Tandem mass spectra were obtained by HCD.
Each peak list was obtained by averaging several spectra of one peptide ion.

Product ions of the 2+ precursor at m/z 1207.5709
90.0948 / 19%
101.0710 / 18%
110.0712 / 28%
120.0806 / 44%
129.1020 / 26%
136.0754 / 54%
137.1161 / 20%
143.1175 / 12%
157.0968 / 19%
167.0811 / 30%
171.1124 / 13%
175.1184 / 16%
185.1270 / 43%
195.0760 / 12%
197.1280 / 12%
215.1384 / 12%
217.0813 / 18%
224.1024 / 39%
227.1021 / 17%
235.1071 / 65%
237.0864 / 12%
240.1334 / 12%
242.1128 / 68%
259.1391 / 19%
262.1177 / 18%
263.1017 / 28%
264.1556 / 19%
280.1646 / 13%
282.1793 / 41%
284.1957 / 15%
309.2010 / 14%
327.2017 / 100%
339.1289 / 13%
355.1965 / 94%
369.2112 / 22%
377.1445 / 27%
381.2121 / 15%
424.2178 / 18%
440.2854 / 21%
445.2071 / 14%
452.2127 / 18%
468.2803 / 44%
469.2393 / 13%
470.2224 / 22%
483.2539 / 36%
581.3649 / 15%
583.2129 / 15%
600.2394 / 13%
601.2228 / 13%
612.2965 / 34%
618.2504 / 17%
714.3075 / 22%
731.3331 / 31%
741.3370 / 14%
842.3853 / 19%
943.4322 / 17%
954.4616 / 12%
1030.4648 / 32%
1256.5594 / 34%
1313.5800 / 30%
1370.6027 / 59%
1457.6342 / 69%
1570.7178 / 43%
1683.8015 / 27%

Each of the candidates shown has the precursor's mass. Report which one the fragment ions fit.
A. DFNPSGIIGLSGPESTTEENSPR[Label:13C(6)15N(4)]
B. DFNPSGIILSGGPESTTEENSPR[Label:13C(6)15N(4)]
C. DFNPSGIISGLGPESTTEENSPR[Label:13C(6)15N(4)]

B
A count of matched b and y ions gives 17 for A, 19 for B and 17 for C.

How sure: very high, 99%
Annotation:
mz,ion
185.1270,y1
282.1793,y2
369.2112,y3
483.2539,y4
612.2965,y5
741.3370,y6
842.3853,y7
943.4322,y8
1030.4648,y9
1256.5594,y11
1313.5800,y12
1370.6027,y13
1457.6342,y14
1570.7178,y15
1683.8015,y16
263.1017,b2
377.1445,b3
618.2504,b6
731.3331,b7
600.2394,b6-H2O
601.2228,b6-NH3
714.3075,b7-NH3
235.1071,a2
143.1175,int GI-CO
171.1124,int GI
217.0813,int ES
224.1024,int PSG-H2O
227.1021,int PE
242.1128,int PSG
262.1177,int FN
284.1957,int GII
355.1965,int PSGI
468.2803,int PSGII
581.3649,int PSGIIL
120.0806,imm F